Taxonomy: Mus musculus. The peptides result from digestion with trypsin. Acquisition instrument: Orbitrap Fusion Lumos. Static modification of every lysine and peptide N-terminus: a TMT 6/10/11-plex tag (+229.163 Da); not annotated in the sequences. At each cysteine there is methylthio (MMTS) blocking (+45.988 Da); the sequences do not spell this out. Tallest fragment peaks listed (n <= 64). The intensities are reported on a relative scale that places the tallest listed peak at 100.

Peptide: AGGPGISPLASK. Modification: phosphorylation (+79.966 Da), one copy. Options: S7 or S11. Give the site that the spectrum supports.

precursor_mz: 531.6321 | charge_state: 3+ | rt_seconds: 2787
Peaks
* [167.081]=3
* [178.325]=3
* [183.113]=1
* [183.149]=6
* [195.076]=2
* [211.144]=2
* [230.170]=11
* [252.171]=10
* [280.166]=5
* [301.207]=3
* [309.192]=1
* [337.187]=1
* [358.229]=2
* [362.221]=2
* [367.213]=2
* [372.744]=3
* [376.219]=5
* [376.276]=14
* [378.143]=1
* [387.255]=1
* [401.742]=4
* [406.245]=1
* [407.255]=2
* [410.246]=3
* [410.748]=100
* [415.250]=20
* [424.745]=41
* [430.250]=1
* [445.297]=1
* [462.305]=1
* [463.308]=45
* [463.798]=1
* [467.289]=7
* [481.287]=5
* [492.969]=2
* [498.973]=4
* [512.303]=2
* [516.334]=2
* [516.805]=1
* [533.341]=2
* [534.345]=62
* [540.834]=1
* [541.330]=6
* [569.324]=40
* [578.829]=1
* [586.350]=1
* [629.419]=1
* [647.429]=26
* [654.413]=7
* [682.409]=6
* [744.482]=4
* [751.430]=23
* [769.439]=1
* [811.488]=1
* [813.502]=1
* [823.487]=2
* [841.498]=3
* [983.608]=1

Agreement with y2 at 463.308, y3 at 534.345 and y4 at 647.429 is found for S7 but not for S11. S7 is the modified position, so the peptide reads AGGPGIS[Phospho]PLASK.

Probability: 0.99
Peak assignments:
183.149	internal PL-CO
211.144	internal PL
230.170	tag ion
301.207	b1
358.229	b2
372.744	y5^2
376.276	y1
378.143	internal IS[Phospho]P
387.255	a3
407.255	y6-H3PO4^2
415.250	b3
445.297	y2-H2O
463.308	y2
463.798	y7-H3PO4^2
498.973	prec-H3PO4^3
512.303	b4
516.334	y3-H2O
534.345	y3
540.834	y9-H3PO4^2
541.330	a5
569.324	b5
629.419	y4-H2O
647.429	y4
654.413	a6
682.409	b6
744.482	y5
751.430	b7-H3PO4
813.502	y6-H3PO4
983.608	y8-H3PO4